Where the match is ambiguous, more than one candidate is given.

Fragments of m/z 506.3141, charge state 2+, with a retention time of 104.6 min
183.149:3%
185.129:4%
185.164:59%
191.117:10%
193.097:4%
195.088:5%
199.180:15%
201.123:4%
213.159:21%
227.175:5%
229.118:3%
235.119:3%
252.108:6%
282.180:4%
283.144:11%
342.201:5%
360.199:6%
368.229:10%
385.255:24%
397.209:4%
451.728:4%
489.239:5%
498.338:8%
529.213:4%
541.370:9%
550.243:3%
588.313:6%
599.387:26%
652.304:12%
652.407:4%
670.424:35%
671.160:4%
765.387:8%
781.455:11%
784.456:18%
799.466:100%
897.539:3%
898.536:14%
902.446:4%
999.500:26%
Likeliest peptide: LVEATLPIR
Probability: 0.99
Lower-ranked matches: none close
Modifications: none | Error: +1.2 ppm | Cleavages seen: 6 of 8 | Protein: Succinate/fumarate oxidoreductase, iron-sulfur protein, putative (CT2041, Q8KAW0) | Taxon: Chlorobaculum tepidum | Neutral mass: 1010.614 Da
Ion assignments: 185.164 is a2, 201.123 is internal-VE-CO, 213.159 is b2, 229.118 is internal-VE, 342.201 is b3, 368.229 is y3-NH3, 385.255 is y3, 498.338 is y4, 599.387 is y5, 652.407 is y6-H2O, 670.424 is y6, 781.455 is y7-H2O, 799.466 is y7, 898.536 is y8
Likely interfering peptide: LAFYGYGHNPHLYEGQR (4+, m/z 506.25): 185.129 is b2, 360.199 is y3, 489.239 is y4, 652.304 is y5, 765.387 is y6, 902.446 is y7, 999.500 is y8

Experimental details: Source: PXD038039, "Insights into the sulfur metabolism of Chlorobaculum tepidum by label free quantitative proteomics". Species sampled: Chlorobaculum tepidum TLS. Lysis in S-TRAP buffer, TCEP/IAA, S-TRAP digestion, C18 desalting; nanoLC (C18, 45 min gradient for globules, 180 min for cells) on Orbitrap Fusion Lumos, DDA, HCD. Peptides were generated by digestion with trypsin. Fragmentation type: HCD.